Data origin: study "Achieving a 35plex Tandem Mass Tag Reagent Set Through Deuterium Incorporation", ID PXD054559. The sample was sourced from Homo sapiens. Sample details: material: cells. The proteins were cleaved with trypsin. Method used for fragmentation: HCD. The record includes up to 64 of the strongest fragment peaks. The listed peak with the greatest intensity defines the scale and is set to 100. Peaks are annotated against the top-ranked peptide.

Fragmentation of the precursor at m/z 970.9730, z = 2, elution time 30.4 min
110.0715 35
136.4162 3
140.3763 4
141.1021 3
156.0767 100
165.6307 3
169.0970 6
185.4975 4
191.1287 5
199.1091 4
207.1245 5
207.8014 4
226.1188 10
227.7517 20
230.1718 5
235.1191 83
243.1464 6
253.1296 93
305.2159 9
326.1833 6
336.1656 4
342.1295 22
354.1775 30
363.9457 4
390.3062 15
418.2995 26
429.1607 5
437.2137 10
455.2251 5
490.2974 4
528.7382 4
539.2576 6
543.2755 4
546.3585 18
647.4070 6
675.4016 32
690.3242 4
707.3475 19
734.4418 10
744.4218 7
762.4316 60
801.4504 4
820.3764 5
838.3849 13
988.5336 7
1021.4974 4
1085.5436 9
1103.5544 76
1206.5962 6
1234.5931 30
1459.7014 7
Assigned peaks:
110.07 → imm(H)
141.10 → int(PA-28)
156.08 → y1
169.10 → int(PA)
199.11 → int(TP)
226.12 → int(PAG)
235.12 → y2-18
253.13 → y2
305.22 → intact tag
336.17 → y3-18
342.13 → int(PED)
354.18 → y3
390.31 → a1
418.30 → b1
429.16 → int(SPED)
455.23 → int(PAGQT)
539.26 → y5
546.36 → b2
647.41 → a3
675.40 → b3
690.32 → y7-17
707.35 → y7
734.44 → a4
744.42 → b4-18
762.43 → b4
820.38 → y8-18
838.38 → y8
988.53 → b6
1085.54 → b7-18
1103.55 → b7
1206.60 → a8
1234.59 → b8
1459.70 → b11
Ranking: {"[+304.2071]-LQESPEDMPAGQTPH": 0.99}
Mods: a TMTpro tag on the N-terminus; Monoisotopic mass: 1939.9270 Da; Error: +2.3 ppm; Matched intensity: 89%; Cleavages seen: 12 of 14; Source protein: DNA replication licensing factor MCM4 (MCM4, P33991); Protein positions: 354-368; Taxon: Homo sapiens; Observed mass: 1939.931 Da; Peptide ends: one end was not made by the enzyme; Order not fixed by the main ion series: P5-E6, P9-A10